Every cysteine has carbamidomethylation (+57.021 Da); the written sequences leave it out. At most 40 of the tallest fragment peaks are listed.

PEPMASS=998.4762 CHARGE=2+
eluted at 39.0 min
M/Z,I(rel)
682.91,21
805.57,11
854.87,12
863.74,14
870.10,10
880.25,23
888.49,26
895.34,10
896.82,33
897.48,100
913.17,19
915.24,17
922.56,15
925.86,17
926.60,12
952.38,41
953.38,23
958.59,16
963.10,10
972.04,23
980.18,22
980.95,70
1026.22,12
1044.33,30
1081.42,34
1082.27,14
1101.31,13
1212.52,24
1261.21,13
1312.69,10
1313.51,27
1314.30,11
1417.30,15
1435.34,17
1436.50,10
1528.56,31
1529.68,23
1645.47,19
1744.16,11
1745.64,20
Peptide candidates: {"AMHQSQTMEGCSSPIVVK(+6.02)": 0.99}
Chemical formula: C75[13C]6H136N24O28S3; Error: +3.0 ppm; Matched intensity: 58%; Species: Mus musculus; Order taken from the database: H3-Q4, S5-Q6, P14-I15, V16-K18
Explained peaks:
897.48: y16^2+
952.38: y9
1081.42: y10
1528.56: y14
1044.33: b9
1313.51: y12
888.49: y16-H2O^2+
1212.52: y11
1529.68: y14 isotope
953.38: y9 isotope
1645.47: b15
1435.34: b13
915.24: b8
1417.30: b13-H2O
1082.27: y10 isotope
1261.21: b11
1101.31: b10
1026.22: b9-H2O
1436.50: b13 isotope
963.10: y17^2+
895.34: y8

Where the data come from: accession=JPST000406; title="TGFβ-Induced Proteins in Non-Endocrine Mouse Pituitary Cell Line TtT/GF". The sample analysed here came from Mus musculus. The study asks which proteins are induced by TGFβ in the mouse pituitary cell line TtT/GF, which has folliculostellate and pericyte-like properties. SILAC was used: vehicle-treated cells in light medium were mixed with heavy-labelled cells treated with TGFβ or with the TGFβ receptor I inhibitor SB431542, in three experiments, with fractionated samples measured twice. Recorded for this sample: strain: TtT/GF; material: cultured cells; silac mix: vehicle (light) and SB431542 TGFβ receptor I inhibitor (heavy); fraction: fraction 15. The protein sample was treated with trypsin for digestion. The data come from LTQ Orbitrap. Fragment m/z values are accurate only to about 0.5.